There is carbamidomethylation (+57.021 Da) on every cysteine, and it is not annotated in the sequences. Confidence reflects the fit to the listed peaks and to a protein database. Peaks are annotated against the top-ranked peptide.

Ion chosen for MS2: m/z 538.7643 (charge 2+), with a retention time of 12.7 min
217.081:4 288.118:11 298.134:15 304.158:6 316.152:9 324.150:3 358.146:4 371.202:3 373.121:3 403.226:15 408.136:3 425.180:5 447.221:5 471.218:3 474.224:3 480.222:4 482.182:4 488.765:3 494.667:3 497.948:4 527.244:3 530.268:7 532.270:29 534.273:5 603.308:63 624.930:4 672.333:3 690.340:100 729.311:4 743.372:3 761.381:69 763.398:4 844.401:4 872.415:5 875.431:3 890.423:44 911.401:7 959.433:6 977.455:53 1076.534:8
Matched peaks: 304.158 (y2 +ER); 403.226 (y3 +V); 532.270 (y4 +E); 603.308 (y5 +A); 690.340 (y6 +S); 761.381 (y7 +A); 890.423 (y8 +E); 977.455 (y9 +S); 316.152 (b3 +VSE); 474.224 (b5 +AS); 672.333 (y6-H2O); 743.372 (y7-H2O); 872.415 (y8-H2O); 959.433 (y9-H2O); 480.222 (y9-H2O^2+); 298.134 (b3-H2O); 527.244 (b6-H2O); 217.081 (internal SE); 288.118 (internal SEA)
Putative peptide: VSEASAEVER
Probability: 0.99
Other contenders: none
Modifications: none | Elemental formula: C43H73N13O19 | Explained intensity: 83% | Bonds covered: 8 of 9 | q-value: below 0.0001 | Source protein: Methyl-accepting chemotaxis protein (CCNA_02402, A0A0H3CAJ9) | Position in protein: 295-304 | Organism: Caulobacter vibrioides | Precursor neutral mass: 1075.514 Da | Stretches of unproven order: E9-R10

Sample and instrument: Species sampled: Caulobacter vibrioides NA1000. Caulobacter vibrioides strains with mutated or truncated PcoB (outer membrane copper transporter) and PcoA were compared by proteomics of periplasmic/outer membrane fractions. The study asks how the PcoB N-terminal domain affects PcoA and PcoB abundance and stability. Conditions of this sample: strain: NA1000; medium: PYE. Protein digestion was performed with trypsin. Instrument: timsTOF Pro.